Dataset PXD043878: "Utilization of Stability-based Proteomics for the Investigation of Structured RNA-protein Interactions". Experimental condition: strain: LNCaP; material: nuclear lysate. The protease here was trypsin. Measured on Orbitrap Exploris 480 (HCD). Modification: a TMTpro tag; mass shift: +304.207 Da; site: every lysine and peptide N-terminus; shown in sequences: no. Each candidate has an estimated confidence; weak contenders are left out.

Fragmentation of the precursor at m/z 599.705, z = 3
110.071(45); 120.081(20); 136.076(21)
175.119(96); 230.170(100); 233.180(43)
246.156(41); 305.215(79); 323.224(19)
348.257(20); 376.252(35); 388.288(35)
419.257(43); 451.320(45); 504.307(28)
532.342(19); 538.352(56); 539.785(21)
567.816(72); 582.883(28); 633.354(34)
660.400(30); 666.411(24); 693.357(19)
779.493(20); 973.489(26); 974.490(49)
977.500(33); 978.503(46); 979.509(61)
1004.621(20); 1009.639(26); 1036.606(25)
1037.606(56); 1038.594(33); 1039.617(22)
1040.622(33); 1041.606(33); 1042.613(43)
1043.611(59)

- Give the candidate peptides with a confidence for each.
    AQEPPKSK: very high, 99%

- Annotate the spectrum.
  451.320: y1, 538.352: y2, 582.883: y5²⁺, 376.252: b1, 504.307: b2, 633.354: b3, 348.257: a1, 305.215: whole tag

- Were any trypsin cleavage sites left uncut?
  The number of missed sites is 1: after K6.